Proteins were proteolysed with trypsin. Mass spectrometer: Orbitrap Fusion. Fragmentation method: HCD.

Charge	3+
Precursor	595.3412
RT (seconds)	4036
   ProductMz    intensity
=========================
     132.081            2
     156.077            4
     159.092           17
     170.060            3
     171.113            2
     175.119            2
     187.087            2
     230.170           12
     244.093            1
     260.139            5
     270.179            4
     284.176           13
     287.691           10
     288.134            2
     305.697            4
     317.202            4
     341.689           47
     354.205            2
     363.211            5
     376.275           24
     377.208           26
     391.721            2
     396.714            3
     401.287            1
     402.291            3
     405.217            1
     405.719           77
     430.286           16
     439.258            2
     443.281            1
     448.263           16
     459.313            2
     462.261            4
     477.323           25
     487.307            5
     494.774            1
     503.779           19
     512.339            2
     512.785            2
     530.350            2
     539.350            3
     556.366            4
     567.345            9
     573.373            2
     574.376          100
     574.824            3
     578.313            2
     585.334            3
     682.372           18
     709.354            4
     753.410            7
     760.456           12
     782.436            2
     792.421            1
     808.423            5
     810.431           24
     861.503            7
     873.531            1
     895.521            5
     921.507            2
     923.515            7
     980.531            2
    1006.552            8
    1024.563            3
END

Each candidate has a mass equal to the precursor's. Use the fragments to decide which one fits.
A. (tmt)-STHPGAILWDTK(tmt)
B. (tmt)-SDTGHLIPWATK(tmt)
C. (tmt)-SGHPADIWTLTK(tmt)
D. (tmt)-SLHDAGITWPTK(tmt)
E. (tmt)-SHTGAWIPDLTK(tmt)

Candidate D.

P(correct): 99%
Explained peaks: y1 376.275, y2 477.323, y3 574.376, y3^2 287.691, y4 760.456, y5 861.503, b1 317.202, b2 430.286, b3 567.345, b3^2 284.176, b4 682.372, b4^2 341.689, b5 753.410, b5^2 377.208, b6 810.431, b6^2 405.719, b7 923.515, b7^2 462.261, b8 1024.563, b8^2 512.785, y2-H2O 459.313, y3-H2O 556.366, b6-H2O 792.421, b6-H2O^2 396.714, b8-H2O 1006.552, b8-H2O^2 503.779, a2 402.291, a3 539.350, a6 782.436, a7 895.521, int. GI 171.113, int. DAG 244.093, int. TW-CO 260.139, int. TW 288.134, Imm-W 159.092, whole tag 230.170